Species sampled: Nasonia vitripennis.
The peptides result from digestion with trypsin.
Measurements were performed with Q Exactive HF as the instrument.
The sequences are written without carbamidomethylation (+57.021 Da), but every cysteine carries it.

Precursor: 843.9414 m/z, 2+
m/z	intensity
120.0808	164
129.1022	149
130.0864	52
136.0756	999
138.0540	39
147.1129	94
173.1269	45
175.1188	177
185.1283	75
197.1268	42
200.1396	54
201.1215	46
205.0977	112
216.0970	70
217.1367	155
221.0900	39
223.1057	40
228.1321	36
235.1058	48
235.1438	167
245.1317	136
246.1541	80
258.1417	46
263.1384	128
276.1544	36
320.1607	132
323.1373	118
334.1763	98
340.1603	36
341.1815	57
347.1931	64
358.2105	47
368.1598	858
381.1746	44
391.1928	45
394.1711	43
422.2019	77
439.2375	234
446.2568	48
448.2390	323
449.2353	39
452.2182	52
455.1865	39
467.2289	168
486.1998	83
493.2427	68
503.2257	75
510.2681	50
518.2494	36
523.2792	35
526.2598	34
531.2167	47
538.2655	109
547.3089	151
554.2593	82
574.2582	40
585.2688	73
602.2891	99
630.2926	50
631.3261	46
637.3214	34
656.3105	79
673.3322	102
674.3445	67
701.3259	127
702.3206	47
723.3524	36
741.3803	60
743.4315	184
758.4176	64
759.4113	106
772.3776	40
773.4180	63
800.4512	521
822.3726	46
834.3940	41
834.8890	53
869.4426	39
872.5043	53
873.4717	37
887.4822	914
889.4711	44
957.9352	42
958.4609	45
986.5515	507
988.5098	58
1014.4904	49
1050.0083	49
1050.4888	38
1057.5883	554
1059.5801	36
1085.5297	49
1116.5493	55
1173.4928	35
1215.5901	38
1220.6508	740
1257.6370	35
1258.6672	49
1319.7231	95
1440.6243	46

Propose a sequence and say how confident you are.
1. FGYVYAVSGPVVTAEK 0.99

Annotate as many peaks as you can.
136.0756  imm Y
887.4822  y(9)
368.1598  b(3)
1220.6508  y(12)
1057.5883  y(11)
800.4512  y(8)
986.5515  y(10)
448.2390  y(4)
439.2375  a(4)
743.4315  y(7)
467.2289  b(4)
235.1438  int(YV-28)
120.0808  imm F
547.3089  y(5)
129.1022  y(1)-18
320.1607  int(GYV)
263.1384  int(YV)
701.3259  b(6)
205.0977  b(2)
673.3322  a(6)
334.1763  int(VYA)
1319.7231  y(13)
147.1129  y(1)
347.1931  y(3)
341.1815  int(VSGP)
130.0864  y(1)-17
630.2926  b(5)
235.1058  int(YA)
201.1215  int(VT)
258.1417  y(2)-18
173.1269  int(VT-28)
197.1268  int(PV)
221.0900  int(GY)
276.1544  y(2)

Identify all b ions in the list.
b2, b3, b4, b5 and b6.

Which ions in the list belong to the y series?
y1, y2, y3, y4, y5, y7, y8, y9, y10, y11, y12 and y13.

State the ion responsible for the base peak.
The peak at m/z 136.0756 comes from imm Y, that is, the immonium ion of tyrosine.